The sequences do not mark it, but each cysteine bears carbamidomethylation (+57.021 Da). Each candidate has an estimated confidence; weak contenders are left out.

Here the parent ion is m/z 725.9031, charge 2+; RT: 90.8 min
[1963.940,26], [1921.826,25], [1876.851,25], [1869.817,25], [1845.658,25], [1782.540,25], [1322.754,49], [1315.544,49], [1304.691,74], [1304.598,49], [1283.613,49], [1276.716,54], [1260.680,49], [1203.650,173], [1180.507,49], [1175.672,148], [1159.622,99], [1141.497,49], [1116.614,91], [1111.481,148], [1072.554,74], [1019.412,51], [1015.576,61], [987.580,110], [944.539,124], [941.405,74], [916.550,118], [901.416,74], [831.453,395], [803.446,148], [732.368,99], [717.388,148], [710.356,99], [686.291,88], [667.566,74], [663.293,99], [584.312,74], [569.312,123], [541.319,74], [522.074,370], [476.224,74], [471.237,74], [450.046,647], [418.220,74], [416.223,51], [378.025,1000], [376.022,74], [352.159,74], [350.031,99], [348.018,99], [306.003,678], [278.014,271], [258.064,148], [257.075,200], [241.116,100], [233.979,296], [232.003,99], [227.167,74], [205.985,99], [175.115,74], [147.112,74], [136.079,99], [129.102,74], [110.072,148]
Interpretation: RVNQAYVIATSTK (0.99)
PTMs: none
Chemical formula: C63H107N19O20
Mass error: -1.6 ppm
Intensity explained: 21%
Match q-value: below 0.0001
Residues whose order the peaks leave open: R1-A5
Interpreted peaks: 831.453 (b7) | 1203.650 (b11) | 717.388 (prec-17^2) | 803.446 (a7) | 944.539 (b8) | 569.312 (b5) | 136.079 (Imm-Y) | 732.368 (b6) | 1116.614 (b10) | 129.102 (y1-18) | 147.112 (y1) | 541.319 (a5) | 1304.691 (b12) | 1015.576 (b9) | 416.223 (b7^2)

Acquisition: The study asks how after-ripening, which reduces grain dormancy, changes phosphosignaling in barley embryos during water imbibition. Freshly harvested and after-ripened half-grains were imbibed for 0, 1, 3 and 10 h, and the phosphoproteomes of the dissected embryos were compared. Embryos from imbibed half-grains were extracted in 8 M urea, digested with Lys-C and trypsin, and SDB-XC desalted. Phosphopeptides were enriched by HAMMOC titania tips and analysed by LC-MS/MS on a TripleTOF 5600. Sample conditions: organism: Hordeum vulgare; strain: Golden Promise; material: embryo; extract: phosphopeptide enrichment (HAMMOC, titania). The peptides result from digestion with trypsin. Instrument = TripleTOF 5600.